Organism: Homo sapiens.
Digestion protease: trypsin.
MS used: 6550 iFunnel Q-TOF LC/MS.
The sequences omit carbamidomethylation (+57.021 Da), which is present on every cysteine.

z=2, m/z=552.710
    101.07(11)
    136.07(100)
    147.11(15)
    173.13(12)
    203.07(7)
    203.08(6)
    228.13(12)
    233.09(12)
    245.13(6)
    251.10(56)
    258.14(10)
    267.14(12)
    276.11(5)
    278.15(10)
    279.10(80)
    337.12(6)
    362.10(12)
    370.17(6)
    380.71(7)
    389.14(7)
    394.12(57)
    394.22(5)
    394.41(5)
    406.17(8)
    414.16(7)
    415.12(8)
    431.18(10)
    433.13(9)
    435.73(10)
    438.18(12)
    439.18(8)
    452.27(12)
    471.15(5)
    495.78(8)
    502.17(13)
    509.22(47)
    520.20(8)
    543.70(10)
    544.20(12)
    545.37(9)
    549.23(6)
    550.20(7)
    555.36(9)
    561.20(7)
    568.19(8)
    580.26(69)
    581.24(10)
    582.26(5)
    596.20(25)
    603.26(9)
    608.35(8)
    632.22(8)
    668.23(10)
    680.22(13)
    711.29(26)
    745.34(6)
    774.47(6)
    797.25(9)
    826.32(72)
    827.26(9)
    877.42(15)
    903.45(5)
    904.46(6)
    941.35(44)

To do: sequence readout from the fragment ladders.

For the precursor at m/z 552.710 in charge state 2+, the neutral mass is 1103.405 Da.

y ions: C-terminus first, starting mass water plus a proton (19.018):
y1 147.11: +128.09 = K
y2 278.15: +131.04 = M
y3 438.18: +160.03 = C(+57.02)
y4 509.22: +71.04 = A
y5 580.26: +71.04 = A
y6 711.29: +131.03 = M
y7 826.32: +115.03 = D
y8 941.35: +115.03 = D
What is left from the last y ion to MH+: 163.06 = Y

Series: b; read from: N-terminus; start: a proton (1.007):
b2 279.10: +278.09 = a gap (could be D + Y, or F + M, or M + M(+15.99), in either order)
b3 394.12: +115.02 = D
b5 596.20: +202.08 = a gap (could be A + M, or T + T, in either order)
b7 827.26: +231.06 = a gap (could be A + C(+57.02), in either order)
From the final b ion to the full peptide (MH+, water subtracted): 259.14 = a gap (could be K + M, in either order)

So the match is YDDMAACMK, and its mass works out to 1103.409 Da.

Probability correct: 99%
Peak assignments:
147.11	y1
278.15	y2
438.18	y3
509.22	y4
580.26	y5
711.29	y6
826.32	y7
941.35	y8
279.10	b2
394.12	b3
596.20	b5
827.26	b7
251.10	a2
543.70	parent-H2O 2+
544.20	parent-NH3 2+
203.08	internal MA
362.10	internal DDM
389.14	internal DMAA
136.07	Imm-Y